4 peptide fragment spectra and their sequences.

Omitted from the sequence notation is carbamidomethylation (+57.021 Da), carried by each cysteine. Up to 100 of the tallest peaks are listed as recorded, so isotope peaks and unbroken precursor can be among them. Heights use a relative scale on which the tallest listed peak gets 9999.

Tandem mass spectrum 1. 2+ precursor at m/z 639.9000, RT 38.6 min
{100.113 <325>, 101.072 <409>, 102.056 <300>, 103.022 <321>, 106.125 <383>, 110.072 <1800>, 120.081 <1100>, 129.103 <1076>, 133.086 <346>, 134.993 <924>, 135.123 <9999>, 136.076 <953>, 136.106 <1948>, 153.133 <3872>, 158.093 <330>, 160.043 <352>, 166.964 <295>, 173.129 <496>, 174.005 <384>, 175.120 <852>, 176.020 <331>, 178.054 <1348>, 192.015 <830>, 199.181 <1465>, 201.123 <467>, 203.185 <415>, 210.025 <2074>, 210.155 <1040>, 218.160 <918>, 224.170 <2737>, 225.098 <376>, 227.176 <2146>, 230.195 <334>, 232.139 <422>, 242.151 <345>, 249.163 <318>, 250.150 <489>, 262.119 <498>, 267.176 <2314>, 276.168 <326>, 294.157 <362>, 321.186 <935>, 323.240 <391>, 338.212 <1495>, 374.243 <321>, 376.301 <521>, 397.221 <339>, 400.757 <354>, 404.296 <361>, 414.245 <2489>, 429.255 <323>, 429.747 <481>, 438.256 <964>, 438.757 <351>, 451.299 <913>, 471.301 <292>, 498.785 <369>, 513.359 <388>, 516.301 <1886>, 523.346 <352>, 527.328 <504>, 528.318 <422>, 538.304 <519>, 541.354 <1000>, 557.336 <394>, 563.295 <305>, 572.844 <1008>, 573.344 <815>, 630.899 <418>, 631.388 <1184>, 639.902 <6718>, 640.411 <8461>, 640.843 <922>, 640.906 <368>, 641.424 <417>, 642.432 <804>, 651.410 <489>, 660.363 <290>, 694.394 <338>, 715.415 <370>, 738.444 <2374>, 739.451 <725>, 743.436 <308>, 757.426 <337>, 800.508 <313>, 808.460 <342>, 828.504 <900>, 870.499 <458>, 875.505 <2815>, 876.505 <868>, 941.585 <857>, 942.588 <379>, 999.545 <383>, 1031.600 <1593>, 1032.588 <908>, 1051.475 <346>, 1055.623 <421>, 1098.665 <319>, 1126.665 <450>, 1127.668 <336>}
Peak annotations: y1-H2O = 135.123, precursor²⁺ = 639.902, y1 = 153.133, y8 = 875.505, y2 = 224.170, y7 = 738.444, int(IL) = 227.176, y1-NH3 = 136.106, y10²⁺ = 516.301, Imm-H = 110.072, y10 = 1031.600, y3 = 338.212, int(IL-CO) = 199.181, precursor-NH3²⁺ = 631.388, y11²⁺ = 572.844, b5 = 541.354, y8²⁺ = 438.256, y3-NH3 = 321.186, y4 = 451.299, b8 = 828.504, y8 M+1 = 876.505, b9 = 941.585, y11²⁺ M+1 = 573.344, y7 M+1 = 739.451, a4 = 376.301, int(SI-CO) = 173.129, y6 = 651.410, y8-NH3²⁺ = 429.747, int(SI) = 201.123, b11 = 1126.665, b10²⁺ = 528.318, b10 = 1055.623, precursor-H2O²⁺ = 630.899, a5 = 513.359, b9 M+1 = 942.588, int(HS) = 225.098, b7 = 715.415, int(GVH) = 294.157, b4 = 404.296, b5-H2O = 523.346, y8²⁺ M+1 = 438.757, b11 M+1 = 1127.668, b2-H2O = 230.195, y8-H2O²⁺ = 429.255, a11 = 1098.665, a8 = 800.508, b9²⁺ = 471.301
Likeliest peptide: K[+6.0201]LGVHSSILNAK[+6.0201] (secure, 99%)

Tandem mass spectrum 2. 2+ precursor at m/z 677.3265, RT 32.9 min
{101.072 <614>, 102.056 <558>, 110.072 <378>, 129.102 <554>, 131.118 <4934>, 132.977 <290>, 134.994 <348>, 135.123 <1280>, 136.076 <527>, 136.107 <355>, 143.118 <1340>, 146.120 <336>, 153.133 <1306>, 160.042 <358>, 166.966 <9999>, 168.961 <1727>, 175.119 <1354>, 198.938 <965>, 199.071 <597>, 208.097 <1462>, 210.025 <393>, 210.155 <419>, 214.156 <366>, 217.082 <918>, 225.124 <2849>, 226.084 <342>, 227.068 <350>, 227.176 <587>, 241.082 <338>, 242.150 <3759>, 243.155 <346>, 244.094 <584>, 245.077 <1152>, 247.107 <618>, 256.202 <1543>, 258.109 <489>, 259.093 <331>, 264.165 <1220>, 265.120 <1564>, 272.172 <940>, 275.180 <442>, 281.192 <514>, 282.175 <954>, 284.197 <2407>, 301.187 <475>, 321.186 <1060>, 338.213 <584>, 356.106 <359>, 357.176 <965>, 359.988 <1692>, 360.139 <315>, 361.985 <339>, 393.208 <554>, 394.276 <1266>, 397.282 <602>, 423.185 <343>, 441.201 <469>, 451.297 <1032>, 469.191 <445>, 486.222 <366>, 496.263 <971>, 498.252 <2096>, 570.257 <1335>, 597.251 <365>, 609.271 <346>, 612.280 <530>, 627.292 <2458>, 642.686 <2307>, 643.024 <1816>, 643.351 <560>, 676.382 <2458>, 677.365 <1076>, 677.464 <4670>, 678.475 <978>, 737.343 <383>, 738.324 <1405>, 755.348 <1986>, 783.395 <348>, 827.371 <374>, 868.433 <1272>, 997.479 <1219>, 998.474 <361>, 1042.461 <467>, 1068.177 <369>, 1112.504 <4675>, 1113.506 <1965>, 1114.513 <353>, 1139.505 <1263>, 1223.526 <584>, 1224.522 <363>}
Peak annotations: y9 = 1112.504, b2 = 242.150, b2-NH3 = 225.124, y5 = 627.292, y4 = 498.252, y6 = 755.348, y9 M+1 = 1113.506, y6-NH3 = 738.324, y1 = 153.133, y1-H2O = 135.123, y7 = 868.433, y2-H2O = 264.165, y8 = 997.479, b3 = 357.176, y2 = 282.175, Imm-Q = 101.072, y10-NH3 = 1223.526, Imm-E = 102.056, y3-H2O = 393.208, b4-NH3 = 469.191, y6-H2O = 737.343, b4 = 486.222, a2 = 214.156, y10-NH3 M+1 = 1224.522, y1-NH3 = 136.107, y9 M+2 = 1114.513, b2 M+1 = 243.155
Likeliest peptide: LQDELQESEEK[+6.0201] (secure, 99%)

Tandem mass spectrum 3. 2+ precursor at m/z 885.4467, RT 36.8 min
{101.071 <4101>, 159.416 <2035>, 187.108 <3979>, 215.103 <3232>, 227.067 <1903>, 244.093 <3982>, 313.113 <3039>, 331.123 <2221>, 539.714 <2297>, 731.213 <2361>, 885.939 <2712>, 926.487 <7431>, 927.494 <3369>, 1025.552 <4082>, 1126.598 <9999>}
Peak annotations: y10 = 1126.598, y8 = 926.487, Imm-Q = 101.071, y9 = 1025.552, int(QD) = 244.093, a2 = 187.108, y8 M+1 = 927.494, b2 = 215.103, int(QDS-H2O) = 313.113, int(QDS) = 331.123
Likeliest peptide: DVQDSVTVSNEIQTTK[+6.0201] (probable, 90%)

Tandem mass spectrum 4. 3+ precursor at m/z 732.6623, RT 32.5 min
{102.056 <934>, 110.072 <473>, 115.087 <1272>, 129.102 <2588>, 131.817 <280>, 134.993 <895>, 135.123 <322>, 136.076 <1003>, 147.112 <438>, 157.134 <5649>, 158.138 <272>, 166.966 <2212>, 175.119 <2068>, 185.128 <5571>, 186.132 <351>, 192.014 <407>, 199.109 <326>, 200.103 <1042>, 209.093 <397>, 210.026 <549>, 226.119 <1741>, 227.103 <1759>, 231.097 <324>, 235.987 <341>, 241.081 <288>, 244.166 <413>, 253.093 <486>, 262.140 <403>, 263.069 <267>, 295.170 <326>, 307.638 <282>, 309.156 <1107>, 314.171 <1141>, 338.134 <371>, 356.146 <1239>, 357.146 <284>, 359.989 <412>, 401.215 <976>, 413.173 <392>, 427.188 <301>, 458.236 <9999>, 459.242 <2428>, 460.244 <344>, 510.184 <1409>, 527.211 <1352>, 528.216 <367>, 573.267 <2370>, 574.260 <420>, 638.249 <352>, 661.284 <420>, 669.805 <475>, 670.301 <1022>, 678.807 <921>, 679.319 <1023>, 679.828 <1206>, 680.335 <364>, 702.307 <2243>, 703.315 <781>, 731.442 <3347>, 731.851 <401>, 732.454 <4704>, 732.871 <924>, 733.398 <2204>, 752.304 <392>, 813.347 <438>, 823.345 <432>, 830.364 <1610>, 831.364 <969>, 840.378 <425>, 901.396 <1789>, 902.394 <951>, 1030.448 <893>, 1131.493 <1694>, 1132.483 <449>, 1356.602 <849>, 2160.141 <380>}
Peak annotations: y4 = 458.236, a2 = 157.134, b2 = 185.128, y4 M+1 = 459.242, y5 = 573.267, y6 = 702.307, y1 = 175.119, y8 = 901.396, int(EP) = 227.103, int(PQ) = 226.119, y10 = 1131.493, y7 = 830.364, int(PEEGN) = 527.211, int(EPE) = 356.146, b3 = 314.171, int(AQ) = 200.103, y3 = 401.215, y7 M+1 = 831.364, y8 M+1 = 902.394, Imm-E = 102.056, y12²⁺ = 678.807, y9 = 1030.448, y12 = 1356.602, y6 M+1 = 703.315, y12-H2O²⁺ = 669.805, b8-NH3 = 823.345, b8 = 840.378, int(EP-H2O) = 209.093, int(EPE-H2O) = 338.134, int(PEEGN) M+1 = 528.216, b2 M+1 = 186.132, y4 M+2 = 460.244, int(EP-CO) = 199.109, int(TE) = 231.097, int(EPE) M+1 = 357.146, a2 M+1 = 158.138
Likeliest peptide: ALEPEEGNPQTEAQEN[+0.9840]GPER (secure, 99%)

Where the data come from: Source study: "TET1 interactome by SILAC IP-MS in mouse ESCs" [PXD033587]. Sample origin: Mus musculus. The study asks whether TET1 has catalytic activity-independent functions at bivalent genes in mouse embryonic stem cells by mapping its protein interactome. FLAG-tagged TET1 immunoprecipitates were compared with empty-vector immunoprecipitates by SILAC, in two label-swapped biological replicates. Sample details: material: embryonic stem cells; silac mix: Tet1 FLAG IP (light) vs empty vector IP (heavy). Enzyme used for proteolysis: trypsin. Note that the data were acquired on LTQ Orbitrap Velos with HCD fragmentation.